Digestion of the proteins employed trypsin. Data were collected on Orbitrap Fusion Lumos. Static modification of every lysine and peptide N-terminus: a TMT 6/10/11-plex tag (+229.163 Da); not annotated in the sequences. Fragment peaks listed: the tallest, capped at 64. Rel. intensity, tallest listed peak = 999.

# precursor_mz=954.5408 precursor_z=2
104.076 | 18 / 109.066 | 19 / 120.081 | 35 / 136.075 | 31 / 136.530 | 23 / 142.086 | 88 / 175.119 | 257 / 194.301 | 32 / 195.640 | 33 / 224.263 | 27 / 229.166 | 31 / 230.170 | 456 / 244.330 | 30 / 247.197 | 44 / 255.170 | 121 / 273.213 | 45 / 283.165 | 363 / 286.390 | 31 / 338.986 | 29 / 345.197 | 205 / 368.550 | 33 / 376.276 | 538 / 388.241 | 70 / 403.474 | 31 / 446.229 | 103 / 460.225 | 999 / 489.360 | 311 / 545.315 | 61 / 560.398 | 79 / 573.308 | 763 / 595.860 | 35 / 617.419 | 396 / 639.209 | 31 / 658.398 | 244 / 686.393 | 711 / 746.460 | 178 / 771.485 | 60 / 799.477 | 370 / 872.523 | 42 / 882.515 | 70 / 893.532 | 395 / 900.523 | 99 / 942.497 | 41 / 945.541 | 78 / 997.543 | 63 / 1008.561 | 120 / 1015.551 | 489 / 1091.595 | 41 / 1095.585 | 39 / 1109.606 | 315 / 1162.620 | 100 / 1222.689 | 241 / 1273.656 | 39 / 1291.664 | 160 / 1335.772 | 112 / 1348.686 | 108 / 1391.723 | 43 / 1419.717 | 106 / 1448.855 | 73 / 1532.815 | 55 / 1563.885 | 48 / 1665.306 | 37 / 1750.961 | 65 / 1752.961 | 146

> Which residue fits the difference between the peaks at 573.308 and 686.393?
Subtraction gives 113.085, which matches the residue mass of leucine or isoleucine (L/I) (113.084).

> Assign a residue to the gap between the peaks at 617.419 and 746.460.
The difference is 129.041, which corresponds to glutamate (E), residue mass 129.043.

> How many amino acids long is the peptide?
Length: 13 residues.

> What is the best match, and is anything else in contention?
1) DDLLLTDFEGALK | 99%

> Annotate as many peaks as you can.
y1 = 376.276, y2 = 489.360, y3 = 560.398, y4 = 617.419, y5 = 746.460, y6 = 893.532, y7 = 1008.561, y8 = 1109.606, y9 = 1222.689, y10 = 1335.772, y11 = 1448.855, y12 = 1563.885, b1 = 345.197, b2 = 460.225, b3 = 573.308, b4 = 686.393, b5 = 799.477, b6 = 900.523, b7 = 1015.551, b8 = 1162.620, b9 = 1291.664, b10 = 1348.686, b11 = 1419.717, b12 = 1532.815, y8-H2O = 1091.595, b6-H2O = 882.515, b7-H2O = 997.543, b9-H2O = 1273.656, a3 = 545.315, a4 = 658.398, a5 = 771.485, a11 = 1391.723, precursor-H2O 2+ = 945.541, immonium F = 120.081, intact tag = 230.170